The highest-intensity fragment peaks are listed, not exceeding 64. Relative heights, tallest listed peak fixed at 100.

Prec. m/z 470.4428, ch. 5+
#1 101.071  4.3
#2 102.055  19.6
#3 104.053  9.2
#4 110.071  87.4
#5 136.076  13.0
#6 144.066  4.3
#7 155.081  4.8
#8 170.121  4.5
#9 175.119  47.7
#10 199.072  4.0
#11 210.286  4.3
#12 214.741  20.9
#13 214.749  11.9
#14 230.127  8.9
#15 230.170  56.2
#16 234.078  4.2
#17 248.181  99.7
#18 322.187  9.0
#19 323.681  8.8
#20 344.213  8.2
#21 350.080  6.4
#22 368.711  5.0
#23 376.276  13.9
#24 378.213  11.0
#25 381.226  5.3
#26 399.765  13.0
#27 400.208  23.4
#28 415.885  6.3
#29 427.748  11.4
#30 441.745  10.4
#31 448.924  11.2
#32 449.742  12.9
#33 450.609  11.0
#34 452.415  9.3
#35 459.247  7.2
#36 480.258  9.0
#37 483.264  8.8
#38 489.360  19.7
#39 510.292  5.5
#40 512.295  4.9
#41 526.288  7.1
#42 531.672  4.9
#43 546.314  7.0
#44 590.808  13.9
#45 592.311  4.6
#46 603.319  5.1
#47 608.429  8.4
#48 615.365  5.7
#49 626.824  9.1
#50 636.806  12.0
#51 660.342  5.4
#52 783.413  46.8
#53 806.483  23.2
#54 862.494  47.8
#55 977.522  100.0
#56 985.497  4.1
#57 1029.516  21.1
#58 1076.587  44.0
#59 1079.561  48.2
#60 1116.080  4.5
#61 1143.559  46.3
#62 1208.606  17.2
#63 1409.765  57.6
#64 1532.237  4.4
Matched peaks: 977.52 is y6+, 110.07 is imm(H), 230.17 is intact tag, 1079.56 is b7-CH4SO+, 862.49 is y5+, 175.12 is y1+, 1143.56 is b7+, 1076.59 is y7+, 400.21 is b4++, 1029.52 is b6+, 102.06 is imm(E), 1208.61 is b8-CH4SO+, 449.74 is b5++, 636.81 is b8++, 104.05 is imm(M), 480.26 is y6-H2O++, 660.34 is y9++, 381.23 is y4++, 603.32 is y8++
Peptide matches:
- [TMT6plex]-M[Oxidation]REHVMNEVDTNK[TMT6plex]DR [moderate, 65%]
- [TMT6plex]-MREHVM[Oxidation]NEVDTNK[TMT6plex]DR [very weak, 30%]
Protein match: Nucleobindin-2 (NUCB2, P80303)
Location: 297-311
Organism: Homo sapiens

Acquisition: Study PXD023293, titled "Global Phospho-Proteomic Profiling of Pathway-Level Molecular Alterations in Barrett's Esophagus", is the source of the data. The analysed material came from Homo sapiens. Biopsies lysed in 8 M urea, homogenized, reduced/alkylated, trypsin digested, TMT-11plex labelled and pooled; offline reverse-phase fractionation (discovery cohort); TiO2 phosphopeptide enrichment; Easy nLC 1200 nanoflow LC on Q Exactive HF-X, HCD; MaxQuant search. Recorded for this sample: material: esophageal biopsy; multiplexed: Barrett's esophagus, paired adjacent normal and non-Barrett's control biopsies. Digestion protease: trypsin. The experiment used Q Exactive HF-X as its mass spectrometer. These are deconvoluted peaks, so an ion of higher charge, the precursor included, can appear at its 1+ m/z.